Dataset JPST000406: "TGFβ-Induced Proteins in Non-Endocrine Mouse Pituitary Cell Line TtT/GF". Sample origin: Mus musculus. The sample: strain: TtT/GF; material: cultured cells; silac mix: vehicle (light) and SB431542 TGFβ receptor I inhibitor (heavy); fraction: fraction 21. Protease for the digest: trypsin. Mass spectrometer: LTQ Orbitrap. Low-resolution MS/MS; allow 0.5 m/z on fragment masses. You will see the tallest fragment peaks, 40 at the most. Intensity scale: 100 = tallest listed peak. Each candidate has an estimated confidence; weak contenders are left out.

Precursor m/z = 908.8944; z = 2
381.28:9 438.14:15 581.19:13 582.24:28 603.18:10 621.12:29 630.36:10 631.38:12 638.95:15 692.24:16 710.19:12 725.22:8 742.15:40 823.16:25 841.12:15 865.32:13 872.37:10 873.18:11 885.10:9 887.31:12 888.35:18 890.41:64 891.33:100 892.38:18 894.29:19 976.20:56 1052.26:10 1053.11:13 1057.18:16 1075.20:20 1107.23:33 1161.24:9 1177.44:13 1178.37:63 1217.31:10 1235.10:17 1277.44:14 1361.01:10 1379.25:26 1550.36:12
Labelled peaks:
y4	438.14
y6	582.24
b6-H2O	621.12
b6	638.95
b7-H2O	692.24
b7	710.19
y7-NH3	725.22
y7	742.15
b8-H2O	823.16
b8	841.12
y16++	865.32
b9-H2O	894.29
y9	976.20
b10-H2O	1057.18
b10	1075.20
y10	1107.23
y11-NH3	1161.24
y11	1178.37
b11-H2O	1217.31
b11	1235.10
y12	1277.44
b13	1379.25
b15	1550.36
Sequences that fit: {"SGMYTVAMAYC[+57.0215]GSGNNK[+6.0201]": "very high, 99%"}
Molecular formula: C68[13C]6H115N21O26S3
Calculated monoisotopic mass: 1815.7686 Da
From protein: 26S proteasome non-ATPase regulatory subunit 1 (Psmd1, Q3TXS7)
Position in protein: 581-597
Taxon: Mus musculus
Neutral mass: 1815.774 Da